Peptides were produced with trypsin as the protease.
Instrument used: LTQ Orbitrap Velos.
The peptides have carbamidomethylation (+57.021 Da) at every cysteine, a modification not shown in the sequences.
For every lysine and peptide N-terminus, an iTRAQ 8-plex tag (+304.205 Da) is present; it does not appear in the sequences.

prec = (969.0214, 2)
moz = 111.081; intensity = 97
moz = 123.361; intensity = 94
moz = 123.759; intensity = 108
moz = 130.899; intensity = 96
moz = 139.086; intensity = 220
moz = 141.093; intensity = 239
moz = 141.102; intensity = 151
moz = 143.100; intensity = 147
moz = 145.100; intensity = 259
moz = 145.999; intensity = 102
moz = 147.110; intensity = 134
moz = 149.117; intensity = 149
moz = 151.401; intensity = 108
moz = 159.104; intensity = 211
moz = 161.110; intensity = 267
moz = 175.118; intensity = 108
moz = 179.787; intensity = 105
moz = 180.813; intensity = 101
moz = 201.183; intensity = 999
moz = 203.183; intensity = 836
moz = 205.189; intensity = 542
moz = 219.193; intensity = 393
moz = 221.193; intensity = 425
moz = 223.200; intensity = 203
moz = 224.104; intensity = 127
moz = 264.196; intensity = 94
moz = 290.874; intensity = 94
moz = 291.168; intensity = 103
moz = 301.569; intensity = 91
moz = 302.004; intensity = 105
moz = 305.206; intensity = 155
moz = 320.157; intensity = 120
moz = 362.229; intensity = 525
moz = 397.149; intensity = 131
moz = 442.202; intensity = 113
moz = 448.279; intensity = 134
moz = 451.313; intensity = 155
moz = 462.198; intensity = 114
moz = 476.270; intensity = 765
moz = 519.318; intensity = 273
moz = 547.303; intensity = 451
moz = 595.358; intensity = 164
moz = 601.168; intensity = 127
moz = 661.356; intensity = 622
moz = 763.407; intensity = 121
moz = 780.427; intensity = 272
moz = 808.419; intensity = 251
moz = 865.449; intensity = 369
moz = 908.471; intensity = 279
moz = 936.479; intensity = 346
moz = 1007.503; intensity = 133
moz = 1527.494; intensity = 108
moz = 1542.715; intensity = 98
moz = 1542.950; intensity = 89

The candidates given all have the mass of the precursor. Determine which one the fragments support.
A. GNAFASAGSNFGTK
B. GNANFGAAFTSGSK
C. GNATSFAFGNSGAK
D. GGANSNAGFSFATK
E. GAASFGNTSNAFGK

B, GNANFGAAFTSGSK. Series b and y, matched ions: 3 for A, 8 for B, 3 for C, 2 for D and 2 for E.

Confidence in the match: secure
Matched peaks: y1 451.31; y3 595.36; b1 362.23; b2 476.27; b3 547.30; b4 661.36; b5 808.42; b6 865.45; b7 936.48; b8 1007.50; a2 448.28; a3 519.32; a5 780.43; internal AFT 320.16